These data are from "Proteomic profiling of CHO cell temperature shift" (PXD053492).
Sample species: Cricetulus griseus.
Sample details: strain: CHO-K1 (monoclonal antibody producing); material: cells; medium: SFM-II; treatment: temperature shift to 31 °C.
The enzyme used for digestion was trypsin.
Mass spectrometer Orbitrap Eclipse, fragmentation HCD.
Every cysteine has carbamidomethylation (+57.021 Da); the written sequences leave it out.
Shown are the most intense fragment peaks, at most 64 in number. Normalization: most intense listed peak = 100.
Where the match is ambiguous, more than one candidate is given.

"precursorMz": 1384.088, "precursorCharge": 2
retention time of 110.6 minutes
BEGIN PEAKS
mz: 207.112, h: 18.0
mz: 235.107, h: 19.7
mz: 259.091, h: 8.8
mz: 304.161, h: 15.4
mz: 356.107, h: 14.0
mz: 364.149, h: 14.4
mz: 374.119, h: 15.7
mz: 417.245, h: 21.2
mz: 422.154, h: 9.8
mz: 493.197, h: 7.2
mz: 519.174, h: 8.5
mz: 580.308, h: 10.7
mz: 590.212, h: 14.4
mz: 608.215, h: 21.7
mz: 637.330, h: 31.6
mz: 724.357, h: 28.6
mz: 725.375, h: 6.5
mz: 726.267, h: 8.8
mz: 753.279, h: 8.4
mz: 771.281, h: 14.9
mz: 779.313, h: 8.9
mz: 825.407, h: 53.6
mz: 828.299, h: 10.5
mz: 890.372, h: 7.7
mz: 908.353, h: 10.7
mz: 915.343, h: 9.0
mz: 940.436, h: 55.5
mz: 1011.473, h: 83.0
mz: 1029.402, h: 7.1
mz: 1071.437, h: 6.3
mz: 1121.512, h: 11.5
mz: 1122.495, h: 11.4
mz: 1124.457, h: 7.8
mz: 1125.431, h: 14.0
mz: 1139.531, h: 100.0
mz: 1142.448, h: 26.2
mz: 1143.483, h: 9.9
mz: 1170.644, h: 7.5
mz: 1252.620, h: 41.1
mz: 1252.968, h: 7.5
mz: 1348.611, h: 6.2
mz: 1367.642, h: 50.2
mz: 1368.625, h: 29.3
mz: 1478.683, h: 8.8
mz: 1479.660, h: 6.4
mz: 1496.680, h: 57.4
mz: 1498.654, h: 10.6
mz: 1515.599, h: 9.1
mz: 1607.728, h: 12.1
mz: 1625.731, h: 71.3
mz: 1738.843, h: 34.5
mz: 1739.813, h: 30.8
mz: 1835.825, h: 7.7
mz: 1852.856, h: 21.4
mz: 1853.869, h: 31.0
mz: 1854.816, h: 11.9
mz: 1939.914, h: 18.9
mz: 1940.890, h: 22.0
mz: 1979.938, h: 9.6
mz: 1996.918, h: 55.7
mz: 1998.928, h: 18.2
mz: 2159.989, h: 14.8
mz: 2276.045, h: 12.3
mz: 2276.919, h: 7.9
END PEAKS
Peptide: AYEEDYGSNLEEDIQADTSGYLER (0.99)
Explained intensity: 79%
Backbone bonds with an ion: 20 of 23
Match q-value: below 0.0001
Protein match: Annexin (LOC100773073, A0A8C2M6L5)
Protein positions: 134-157
Neutral mass: 2766.161 Da
Stretches of unproven order: A1-Y2, N9-L10, E23-R24
Peak labels:
mz,ion
207.112,a_2
235.107,b_2
259.091,EE internal
304.161,y_2
356.107,EED-H2O internal
364.149,b_3
374.119,EED internal
417.245,y_3
422.154,YEE internal
493.197,b_4
580.308,y_4
590.212,b_5-H2O
608.215,b_5
637.330,y_5
724.357,y_6
753.279,b_6-H2O
771.281,b_6
825.407,y_7
828.299,b_7
915.343,b_8
940.436,y_8
1011.473,y_9
1121.512,y_10-H2O
1122.495,y_10-NH3
1124.457,b_10-H2O
1125.431,b_10-NH3
1139.531,y_10
1142.448,b_10
1252.620,y_11
1367.642,y_12
1478.683,y_13-H2O
1479.660,y_13-NH3
1496.680,y_13
1515.599,b_13
1607.728,y_14-H2O
1625.731,y_14
1835.825,y_16-NH3
1852.856,y_16
1853.869,y_16 iso1
1939.914,y_17
1996.918,y_18
2159.989,y_19